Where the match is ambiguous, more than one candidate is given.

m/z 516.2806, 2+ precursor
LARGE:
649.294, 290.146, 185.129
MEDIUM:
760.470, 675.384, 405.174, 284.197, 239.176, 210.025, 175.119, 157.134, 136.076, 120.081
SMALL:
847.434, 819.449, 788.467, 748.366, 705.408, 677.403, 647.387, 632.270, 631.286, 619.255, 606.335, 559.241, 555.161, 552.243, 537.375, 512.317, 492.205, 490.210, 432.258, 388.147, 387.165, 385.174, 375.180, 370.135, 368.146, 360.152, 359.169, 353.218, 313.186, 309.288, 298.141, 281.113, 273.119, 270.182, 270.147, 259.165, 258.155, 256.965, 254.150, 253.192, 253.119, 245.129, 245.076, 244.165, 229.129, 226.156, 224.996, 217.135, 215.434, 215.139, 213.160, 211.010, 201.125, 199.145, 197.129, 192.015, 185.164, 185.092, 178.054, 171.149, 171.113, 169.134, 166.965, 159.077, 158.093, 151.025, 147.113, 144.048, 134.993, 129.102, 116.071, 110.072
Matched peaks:
175.119 → y1
290.146 → y2
405.174 → y3
552.243 → y4
649.294 → y5
748.366 → y6
847.434 → y7
185.129 → b2
284.197 → b3
158.093 → y1-17
273.119 → y2-17
387.165 → y3-18
388.147 → y3-17
631.286 → y5-18
632.270 → y5-17
157.134 → a2
169.134 → internal VP-28
171.113 → internal AV
171.149 → internal VV-28
197.129 → internal VP
199.145 → internal VV
217.135 → internal PF-28
245.129 → internal PF
270.182 → internal AVV
120.081 → imm F
Candidate: IAVVPFN(+0.98)DR
Estimated confidence: 0.99
Mods: deamidation on N7; Precursor mass error: +1.8 ppm; Intensity explained: 63%; Protein match: Putative salivary protein (8037993, Q4PN05); Neutral mass: 1030.547 Da; Order taken from the database: I1-A2

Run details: The biological material was derived from Ixodes scapularis. Extracellular vesicles secreted by ex vivo cultured salivary glands of partially fed adult female Ixodes scapularis were purified on a sucrose density gradient and their protein cargo was characterised by label-free proteomics. This is a descriptive cargo catalogue from two independent vesicle preparations, with no compared conditions. Recorded for this sample: material: salivary gland extracellular vesicles; time: partially fed adult female, 24 hours ex vivo culture; medium: L15C300 vesicle-free medium; extract: sucrose gradient vesicle fraction. The proteins had been digested by trypsin. Acquisition was done on Q Exactive HF.